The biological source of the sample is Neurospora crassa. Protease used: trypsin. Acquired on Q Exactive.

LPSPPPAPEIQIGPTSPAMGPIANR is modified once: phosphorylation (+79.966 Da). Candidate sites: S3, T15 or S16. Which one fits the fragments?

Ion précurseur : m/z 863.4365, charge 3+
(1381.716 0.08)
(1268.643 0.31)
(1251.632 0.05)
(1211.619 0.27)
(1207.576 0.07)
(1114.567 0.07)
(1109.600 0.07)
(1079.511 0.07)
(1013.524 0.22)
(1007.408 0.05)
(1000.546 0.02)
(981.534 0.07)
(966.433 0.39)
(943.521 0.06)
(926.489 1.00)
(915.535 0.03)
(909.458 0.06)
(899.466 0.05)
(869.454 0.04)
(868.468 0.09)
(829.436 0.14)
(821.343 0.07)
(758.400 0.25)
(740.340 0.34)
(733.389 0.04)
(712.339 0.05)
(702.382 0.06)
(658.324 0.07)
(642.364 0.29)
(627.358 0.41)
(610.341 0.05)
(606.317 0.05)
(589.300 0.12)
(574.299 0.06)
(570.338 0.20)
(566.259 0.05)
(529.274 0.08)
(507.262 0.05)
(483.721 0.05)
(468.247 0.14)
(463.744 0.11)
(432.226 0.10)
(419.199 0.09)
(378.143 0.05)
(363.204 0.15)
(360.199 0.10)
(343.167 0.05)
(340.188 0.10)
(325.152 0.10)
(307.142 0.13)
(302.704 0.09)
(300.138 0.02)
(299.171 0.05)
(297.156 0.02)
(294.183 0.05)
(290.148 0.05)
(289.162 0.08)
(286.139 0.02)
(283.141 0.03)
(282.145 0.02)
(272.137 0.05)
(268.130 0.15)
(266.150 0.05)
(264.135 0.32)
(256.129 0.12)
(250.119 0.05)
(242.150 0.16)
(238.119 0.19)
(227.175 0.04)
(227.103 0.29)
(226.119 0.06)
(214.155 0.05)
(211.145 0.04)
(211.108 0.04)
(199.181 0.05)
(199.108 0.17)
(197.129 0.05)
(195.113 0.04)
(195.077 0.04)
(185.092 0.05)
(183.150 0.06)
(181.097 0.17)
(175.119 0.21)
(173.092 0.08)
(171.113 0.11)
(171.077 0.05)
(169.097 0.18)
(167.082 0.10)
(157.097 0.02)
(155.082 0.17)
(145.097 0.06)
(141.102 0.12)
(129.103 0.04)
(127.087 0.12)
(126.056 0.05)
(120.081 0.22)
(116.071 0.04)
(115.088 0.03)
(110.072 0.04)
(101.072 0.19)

With the modification on S3 there is a fit to b7 at 740.340, b9 at 966.433 and y13 at 1268.643; with it on T15 there is not. What is seen for b7 at 740.340, b9 at 966.433 and y13 at 1268.643 fits S3 and does not fit S16. The location is S3: LPS[+79.9663]PPPAPEIQIGPTSPAMGPIANR.

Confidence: secure
Peak identities:
| m/z | ion |
|---|---|
| 175.12 | y1 |
| 289.16 | y2 |
| 360.20 | y3 |
| 570.34 | y5 |
| 627.36 | y6 |
| 758.40 | y7 |
| 829.44 | y8 |
| 926.49 | y9 |
| 463.74 | y9(2+) |
| 1013.52 | y10 |
| 507.26 | y10(2+) |
| 1114.57 | y11 |
| 1211.62 | y12 |
| 606.32 | y12(2+) |
| 1268.64 | y13 |
| 1381.72 | y14 |
| 211.15 | b2 |
| 378.14 | b3 |
| 740.34 | b7 |
| 966.43 | b9 |
| 1079.51 | b10 |
| 1207.58 | b11 |
| 272.14 | y2-NH3 |
| 909.46 | y9-NH3 |
| 642.36 | b7-H3PO4 |
| 981.53 | b10-H3PO4 |
| 1109.60 | b11-H3PO4 |
| 183.15 | a2 |
| 712.34 | a7 |
| 127.09 | internal-GP-CO |
| 141.10 | internal-PA-CO |
| 155.08 | internal-GP |
| 157.10 | internal-SP-CO |
| 167.08 | internal-SP-H2O |
| 169.10 | internal-PA |
| 171.11 | internal-IG |
| 181.10 | internal-PT-H2O |
| 185.09 | internal-SP |
| 195.11 | internal-PP |
| 199.11 | internal-PT |
| 214.16 | internal-IQ-CO |
| 227.10 | internal-PE |
| 238.12 | internal-GPT-H2O |
| 242.15 | internal-IQ |
| 256.13 | internal-GPT |
| 266.15 | internal-PPA |
| 268.13 | internal-PTS-H2O |
| 286.14 | internal-PTS |
| 299.17 | internal-QIG |
| 300.14 | internal-PAM |
| 340.19 | internal-PEI |
| 363.20 | internal-PPPA |
| 468.25 | internal-PEIQ |
| 589.30 | internal-PPPAPE |
| 101.07 | immonium Q |